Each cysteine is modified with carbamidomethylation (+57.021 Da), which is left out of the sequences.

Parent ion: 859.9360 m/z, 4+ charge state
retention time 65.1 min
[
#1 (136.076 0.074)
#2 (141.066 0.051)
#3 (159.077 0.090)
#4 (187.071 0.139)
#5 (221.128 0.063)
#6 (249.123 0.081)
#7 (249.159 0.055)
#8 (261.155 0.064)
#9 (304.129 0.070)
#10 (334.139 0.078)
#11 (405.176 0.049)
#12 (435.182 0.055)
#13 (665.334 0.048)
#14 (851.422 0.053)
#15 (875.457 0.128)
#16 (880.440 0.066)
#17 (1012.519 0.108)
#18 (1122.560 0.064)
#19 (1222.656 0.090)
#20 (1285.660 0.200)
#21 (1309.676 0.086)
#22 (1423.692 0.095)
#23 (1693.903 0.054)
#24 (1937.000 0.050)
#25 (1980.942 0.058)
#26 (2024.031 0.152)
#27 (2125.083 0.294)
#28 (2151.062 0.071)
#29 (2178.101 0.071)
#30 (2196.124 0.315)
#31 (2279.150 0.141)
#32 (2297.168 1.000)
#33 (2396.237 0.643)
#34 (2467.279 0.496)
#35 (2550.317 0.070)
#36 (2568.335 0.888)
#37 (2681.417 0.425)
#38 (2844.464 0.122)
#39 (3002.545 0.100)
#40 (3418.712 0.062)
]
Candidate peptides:
* GEFTGTYITAVTATSNEIK(+14.02)ESPLHGTQNTINK (possible, 50%)
* GEFTGTYITAVTATSNEIKE(+14.02)SPLHGTQNTINK (unlikely, 20%)
* GEFTGTYITAVTATSNE(+14.02)IKESPLHGTQNTINK (unlikely, 15%)
Positional isomers that this scan does not fully resolve.
Protein match: Avidin (AVD, P02701) | Residues: 51-82 | Neutral mass: 3435.715 Da
Marked peaks (best match): y2 +NK = 261.16; y8 = 875.46; y9 +H = 1012.52; y11 +PL = 1222.66; y12 +S = 1309.68; y15 +IK(+14.02)E = 1693.90; y17 +NE = 1937.00; y18 +S = 2024.03; y19 +T = 2125.08; y20 +A = 2196.12; y21 +T = 2297.17; y22 +V = 2396.24; y23 +A = 2467.28; y24 +T = 2568.34; y25 +I = 2681.42; y26 +Y = 2844.46; y28 +GT = 3002.55; b2 +GE = 187.07; b3 +F = 334.14; b4 +T = 435.18; y20-H2O = 2178.10; y21-H2O = 2279.15; y24-H2O = 2550.32; b11-H2O = 1122.56; a2 = 159.08; int. FT-CO = 221.13; int. FT = 249.12; imm Y = 136.08

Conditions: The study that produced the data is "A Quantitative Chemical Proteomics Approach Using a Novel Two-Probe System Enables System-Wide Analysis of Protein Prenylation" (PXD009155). Organisms in this study: Homo sapiens and Mus musculus. Proteins were cut into peptides with trypsin. For these measurements the instrument was Q Exactive.